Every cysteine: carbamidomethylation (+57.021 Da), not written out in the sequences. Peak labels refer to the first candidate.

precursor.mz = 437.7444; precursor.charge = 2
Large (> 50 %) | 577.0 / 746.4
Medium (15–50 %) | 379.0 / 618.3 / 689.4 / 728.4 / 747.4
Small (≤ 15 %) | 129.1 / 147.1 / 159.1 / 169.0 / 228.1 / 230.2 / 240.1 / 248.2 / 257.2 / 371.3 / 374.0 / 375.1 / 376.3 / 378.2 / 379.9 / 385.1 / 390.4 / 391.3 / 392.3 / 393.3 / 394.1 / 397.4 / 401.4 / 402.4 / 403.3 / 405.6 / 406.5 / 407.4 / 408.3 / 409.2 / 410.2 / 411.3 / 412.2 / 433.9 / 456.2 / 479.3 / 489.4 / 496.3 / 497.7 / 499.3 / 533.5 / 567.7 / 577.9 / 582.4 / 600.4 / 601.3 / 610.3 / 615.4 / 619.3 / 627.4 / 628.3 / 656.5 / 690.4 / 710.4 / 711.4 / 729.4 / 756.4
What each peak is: 147.1 y1 | 248.2 y2 | 379.0 y3 | 618.3 y6 | 689.4 y7 | 746.4 y8 | 257.2 b3 | 496.3 b6 | 627.4 b7 | 728.4 b8 | 129.1 y1-H2O | 230.2 y2-H2O | 600.4 y6-H2O | 169.0 b2-NH3 | 240.1 b3-NH3 | 407.4 b5-H2O | 479.3 b6-NH3 | 610.3 b7-NH3 | 710.4 b8-H2O | 379.9 y3 isotope | 619.3 y6 isotope | 628.3 b7 isotope | 690.4 y7 isotope | 747.4 y8 isotope
Proposed peptides:
- KGAPAAMTK, 99%
Molecular formula: C37H67N11O11S
Calculated monoisotopic mass: 873.4742 Da
Share of listed intensity explained: 54%
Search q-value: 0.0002
Order not fixed by the main ion series: P4-A6

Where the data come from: organism=Trypanosoma cruzi Dm28c. Conditions of this sample: strain: Dm28c; genotype: wild type. The proteins had been digested by trypsin. Instrument for these spectra: LTQ Orbitrap XL ETD. The fragment scans are low resolution (about ±0.5 m/z).